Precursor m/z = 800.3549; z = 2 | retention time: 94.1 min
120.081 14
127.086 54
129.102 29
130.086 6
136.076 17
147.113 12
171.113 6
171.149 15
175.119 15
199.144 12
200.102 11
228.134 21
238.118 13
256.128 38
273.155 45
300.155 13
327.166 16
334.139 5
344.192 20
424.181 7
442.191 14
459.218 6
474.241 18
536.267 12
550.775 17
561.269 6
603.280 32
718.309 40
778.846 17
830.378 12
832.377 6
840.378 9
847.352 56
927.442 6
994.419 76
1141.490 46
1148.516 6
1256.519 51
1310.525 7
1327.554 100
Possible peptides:
1. (carb)-TKADFFEDENGQR - 0.99
Modified residues: carbamylation on the N-terminus; Elemental formula: C67H98N20O26; Monoisotopic mass: 1598.6961 Da; Intensity explained: 67%; Bond coverage: 9 of 12; Source protein: Fatty acid CoA ligase Acsl3 (ACSL3, O95573); Protein's organism: Homo sapiens; Residues the ladder does not order: T1-K2, N10-Q12
Peak annotations: y1 (175.119) | y4 (474.241) | y5 (603.280) | y6 (718.309) | y7 (847.352) | y7++ (424.181) | y8 (994.419) | y9 (1141.490) | y10 (1256.519) | y11 (1327.554) | b2 (273.155) | b3 (344.192) | b4 (459.218) | y11-NH3 (1310.525) | b2-NH3 (256.128) | b3-NH3 (327.166) | b4-NH3 (442.191) | ADF internal (334.139) | Imm-F (120.081)

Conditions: The sample material stems from Homo sapiens. Recorded for this sample: strain: LoVo. The protease used was trypsin. Dissociation method: HCD.